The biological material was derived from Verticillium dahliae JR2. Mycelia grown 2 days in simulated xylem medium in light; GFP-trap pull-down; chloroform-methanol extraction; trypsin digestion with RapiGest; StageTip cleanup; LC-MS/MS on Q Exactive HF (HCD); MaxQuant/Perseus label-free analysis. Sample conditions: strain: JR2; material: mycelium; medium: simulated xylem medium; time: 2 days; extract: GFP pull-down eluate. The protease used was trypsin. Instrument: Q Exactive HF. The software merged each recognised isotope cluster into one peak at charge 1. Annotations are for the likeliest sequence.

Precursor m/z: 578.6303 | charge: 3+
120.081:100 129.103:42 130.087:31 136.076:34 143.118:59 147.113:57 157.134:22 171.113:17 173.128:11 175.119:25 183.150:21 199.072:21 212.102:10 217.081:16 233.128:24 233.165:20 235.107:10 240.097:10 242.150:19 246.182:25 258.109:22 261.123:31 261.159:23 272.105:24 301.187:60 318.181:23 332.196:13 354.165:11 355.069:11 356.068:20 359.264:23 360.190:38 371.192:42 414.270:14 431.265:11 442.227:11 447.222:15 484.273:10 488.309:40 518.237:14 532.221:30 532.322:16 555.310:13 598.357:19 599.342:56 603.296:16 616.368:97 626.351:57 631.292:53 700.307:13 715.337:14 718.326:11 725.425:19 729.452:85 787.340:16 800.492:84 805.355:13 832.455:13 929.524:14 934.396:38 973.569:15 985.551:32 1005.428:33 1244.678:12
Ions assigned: y1 = 147.113 | y2 = 246.182 | y3 = 359.264 | y4 = 488.309 | y5 = 616.368 | y6 = 729.452 | y7 = 800.492 | y8 = 929.524 | b2 = 272.105 | b4 = 532.221 | b5 = 631.292 | b6 = 718.326 | b7 = 805.355 | b8 = 934.396 | b9 = 1005.428 | y1-H2O = 129.103 | y1-NH3 = 130.087 | y5-H2O = 598.357 | y5-NH3 = 599.342 | b6-H2O = 700.307 | b7-H2O = 787.340 | a5 = 603.296 | internal SE-H2O = 199.072 | internal SE = 217.081 | internal PY-CO = 233.128 | internal QE-H2O = 240.097 | internal LQ = 242.150 | internal QE = 258.109 | internal PY = 261.123 | internal PYV = 360.190 | internal LQE = 371.192 | internal PYVS = 447.222 | Imm-Y = 136.076
Possible sequences:
#1 C[Pyro-carbamidomethyl]KPYVSSEALQELVK, probability 75%
#2 something else, probability 25%